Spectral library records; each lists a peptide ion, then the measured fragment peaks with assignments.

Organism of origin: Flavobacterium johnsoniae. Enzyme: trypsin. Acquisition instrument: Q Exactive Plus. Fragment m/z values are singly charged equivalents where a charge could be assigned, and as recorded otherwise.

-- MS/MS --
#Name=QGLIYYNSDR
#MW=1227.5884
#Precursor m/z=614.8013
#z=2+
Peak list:
[86.097] 1.000 [imm L/I]
[97.745] 0.083
[101.071] 0.062 [a1]
[112.282] 0.068
[120.080] 0.108
[128.107] 0.121
[129.102] 0.215
[136.075] 0.380 [imm Y]
[140.081] 0.073
[158.092] 0.095 [a2]
[168.039] 0.067
[168.077] 0.207 [b2-H2O]
[173.128] 0.270
[175.119] 0.225 [y1]
[186.086] 0.172 [b2]
[187.145] 0.132
[201.123] 0.106
[219.196] 0.067
[255.111] 0.072
[281.160] 0.204 [b3-H2O]
[282.146] 0.083 [b3-NH3]
[297.154] 0.124
[299.170] 0.338 [b3]
[315.165] 0.151
[358.067] 0.126
[359.066] 0.148
[367.236] 0.123
[369.204] 0.078
[384.912] 0.082
[489.264] 0.106
[491.221] 0.147 [y4]
[530.755] 0.080
[587.359] 0.130
[605.793] 0.194 [p-H2O^2]
[616.580] 0.074
[654.284] 0.606 [y5]
[817.347] 0.899 [y6]
[837.654] 0.080
[912.453] 0.150
[913.457] 0.504
[930.421] 0.487 [y7]
[1026.553] 0.194
[1043.504] 0.083 [y8]
Match confidence: 99%

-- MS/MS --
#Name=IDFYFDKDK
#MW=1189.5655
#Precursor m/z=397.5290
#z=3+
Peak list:
[84.076] 0.015
[84.081] 0.177 [imm K-NH3]
[86.097] 1.000 [imm L/I]
[87.056] 0.084
[88.040] 0.048 [imm D]
[99.153] 0.022
[120.081] 0.630 [imm F]
[129.102] 0.272 [y1-H2O]
[130.065] 0.060
[130.087] 0.104 [y1-NH3]
[134.223] 0.023
[136.075] 0.392 [imm Y]
[143.118] 0.045
[147.112] 0.219 [y1]
[159.092] 0.091
[175.087] 0.092
[187.144] 0.038
[200.069] 0.029
[201.123] 0.062 [a2]
[217.097] 0.124
[229.120] 0.036 [b2]
[231.098] 0.064
[233.164] 0.042
[234.123] 0.337
[235.107] 0.529 [internal DF-CO]
[244.129] 0.074 [y2-H2O]
[245.090] 0.041
[262.141] 0.063 [y2]
[263.103] 0.134 [internal DF]
[271.143] 0.097
[283.143] 0.204 [internal FY-CO]
[311.139] 0.028 [internal FY]
[313.154] 0.083
[316.165] 0.031
[333.190] 0.148
[340.689] 0.034
[359.157] 0.052 [internal DKD]
[379.911] 0.047
[390.234] 0.111 [y3]
[408.578] 0.024
[415.833] 0.029
[420.223] 0.540
[426.168] 0.060 [internal DFY]
[470.508] 0.024
[482.240] 0.027
[505.263] 0.067 [y4]
[515.302] 0.037
[533.308] 0.336
[579.347] 0.026
[652.329] 0.262 [y5]
[669.291] 0.064
[680.373] 0.052
[760.365] 0.299
[815.390] 0.277 [y6]
[869.514] 0.028
Match confidence: 99%

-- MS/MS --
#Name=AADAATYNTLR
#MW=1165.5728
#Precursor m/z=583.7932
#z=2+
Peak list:
[82.742] 0.071
[84.045] 0.069
[84.081] 0.256
[86.097] 0.453 [imm L/I]
[97.754] 0.094
[115.087] 0.295 [a2]
[129.102] 0.146
[136.076] 0.305 [imm Y]
[138.091] 0.240
[143.081] 0.466 [b2]
[147.112] 0.206
[159.113] 0.108
[167.450] 0.071
[169.097] 0.143
[178.052] 0.179
[187.071] 0.226 [internal AD]
[232.036] 0.079
[254.967] 0.084
[258.108] 0.816 [b3]
[284.123] 0.123
[329.145] 0.103 [b4]
[409.508] 0.079
[418.369] 0.093
[503.297] 0.095 [y4]
[609.507] 0.085
[666.355] 0.385 [y5]
[767.398] 0.967 [y6]
[838.443] 1.000 [y7]
[909.475] 0.131 [y8]
[1024.496] 0.366 [y9]
Match confidence: 99%